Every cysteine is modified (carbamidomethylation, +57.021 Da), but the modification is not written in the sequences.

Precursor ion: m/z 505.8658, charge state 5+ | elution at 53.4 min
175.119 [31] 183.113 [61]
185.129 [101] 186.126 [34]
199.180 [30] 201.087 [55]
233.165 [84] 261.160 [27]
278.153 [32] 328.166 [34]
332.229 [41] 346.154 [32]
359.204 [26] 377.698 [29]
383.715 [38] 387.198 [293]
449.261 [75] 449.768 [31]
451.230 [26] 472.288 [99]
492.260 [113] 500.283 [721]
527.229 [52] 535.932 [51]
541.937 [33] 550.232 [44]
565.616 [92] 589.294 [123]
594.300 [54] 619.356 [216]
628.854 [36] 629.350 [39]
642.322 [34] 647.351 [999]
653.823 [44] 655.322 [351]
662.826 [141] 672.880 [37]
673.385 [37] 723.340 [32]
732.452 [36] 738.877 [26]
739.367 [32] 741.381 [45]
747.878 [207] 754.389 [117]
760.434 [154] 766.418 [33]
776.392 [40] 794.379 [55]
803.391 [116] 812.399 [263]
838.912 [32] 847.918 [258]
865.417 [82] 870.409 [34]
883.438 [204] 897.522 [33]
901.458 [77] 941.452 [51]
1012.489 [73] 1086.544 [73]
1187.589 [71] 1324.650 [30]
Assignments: 185.129 int(IA); 186.126 int(GK); 201.087 int(AE); 233.165 int(LF-28); 261.160 int(LF); 328.166 y5^2; 332.229 y3; 346.154 int(CGK); 359.204 a3; 377.698 y6^2; 387.198 b3; 451.230 y7^2; 472.288 a4; 492.260 y4; 500.283 b4; 541.937 y14^3; 565.616 y15^3; 589.294 y16^3; 594.300 y10^2; 619.356 a5; 647.351 b5; 653.823 y11-18^2; 655.322 y5; 662.826 y11^2; 738.877 y13-18^2; 739.367 y13-17^2; 747.878 y13^2; 754.389 y6; 760.434 b6; 803.391 y14-18^2; 812.399 y14^2; 838.912 y15-18^2; 847.918 y15^2; 883.438 y16^2; 901.458 y7; 1012.489 y8-17; 1086.544 y9; 1187.589 y10; 1324.650 y11
Interpretation: RTELFIAAEGIHTGQFVYCGKK (prob. 99%)
Molecular formula: C114H177N31O32S | Share of listed intensity explained: 84% | Bonds covered: 15 of 21 | Source protein: Large ribosomal subunit protein uL2 (RPL8, P62917) | Taxon: Homo sapiens | Observed mass: 2524.293 Da

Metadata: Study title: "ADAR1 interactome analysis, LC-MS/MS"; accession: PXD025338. The material is from Homo sapiens. Transduced HEK-293T cells lysed in 1% NP-40; anti-FLAG or anti-MYC immunoprecipitation, urea wash and 8 M urea elution; LC-MS/MS on Q Exactive, searched as human isoforms database. The sample: strain: HEK-293T; material: cells. Proteins were proteolysed with trypsin. Note that the data were acquired on Q Exactive with HCD fragmentation.